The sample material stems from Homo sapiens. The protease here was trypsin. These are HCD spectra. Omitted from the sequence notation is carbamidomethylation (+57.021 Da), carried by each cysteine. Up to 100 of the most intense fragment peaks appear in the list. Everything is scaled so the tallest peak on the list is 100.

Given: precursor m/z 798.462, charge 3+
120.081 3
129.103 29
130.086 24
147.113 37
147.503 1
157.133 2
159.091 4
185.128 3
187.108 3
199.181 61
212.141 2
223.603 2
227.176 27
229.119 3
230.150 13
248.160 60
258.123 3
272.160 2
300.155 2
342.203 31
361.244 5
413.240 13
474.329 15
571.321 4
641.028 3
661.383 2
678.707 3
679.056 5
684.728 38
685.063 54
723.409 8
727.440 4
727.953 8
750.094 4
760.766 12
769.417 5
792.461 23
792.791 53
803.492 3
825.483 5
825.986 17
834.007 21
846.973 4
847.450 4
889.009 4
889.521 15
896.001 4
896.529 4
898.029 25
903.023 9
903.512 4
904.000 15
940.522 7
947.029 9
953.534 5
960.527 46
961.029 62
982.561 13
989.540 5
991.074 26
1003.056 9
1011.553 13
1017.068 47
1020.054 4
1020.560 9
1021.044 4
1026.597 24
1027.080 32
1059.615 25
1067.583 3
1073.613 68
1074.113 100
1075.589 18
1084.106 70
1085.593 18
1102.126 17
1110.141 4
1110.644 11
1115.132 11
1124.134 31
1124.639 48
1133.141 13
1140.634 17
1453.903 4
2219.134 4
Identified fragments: 147.113 = y1, 248.160 = y2, 361.244 = y3, 474.329 = y4, 727.440 = y14 2+, 834.007 = y16 2+, 898.029 = y17 2+, 991.074 = y18 2+, 1026.597 = y19 2+, 684.728 = y19 3+, 1084.106 = y20 2+, 760.766 = y21 3+, 227.176 = b2, 342.203 = b3, 413.240 = b4, 896.001 = b17 2+, 960.527 = b18 2+, 1017.068 = b19 2+, 1073.613 = b20 2+, 1124.134 = b21 2+, 129.103 = y1-H2O, 130.086 = y1-NH3, 230.150 = y2-H2O, 825.483 = y16-NH3 2+, 889.521 = y17-NH3 2+, 982.561 = y18-NH3 2+, 1075.589 = y20-NH3 2+, 1115.132 = b21-H2O 2+, 199.181 = a2, 792.461 = p-H2O 3+, 792.791 = p-NH3 3+, 187.108 = int SV, 229.119 = int LD, 258.123 = int AW, 300.155 = int LDA, 159.091 = imm(W), 685.063 = y19 3+ M+1, 961.029 = b18 2+ M+1, 1074.113 = b20 2+ M+1, 1124.639 = b21 2+ M+1
Top hit: LLDAWQGRPGASVGRLLELLTK
Probability correct: 99%
Elemental formula: C108H181N31O30 | Theoretical neutral mass: 2392.3591 Da | Intensity explained: 77% | Protein's organism: Homo sapiens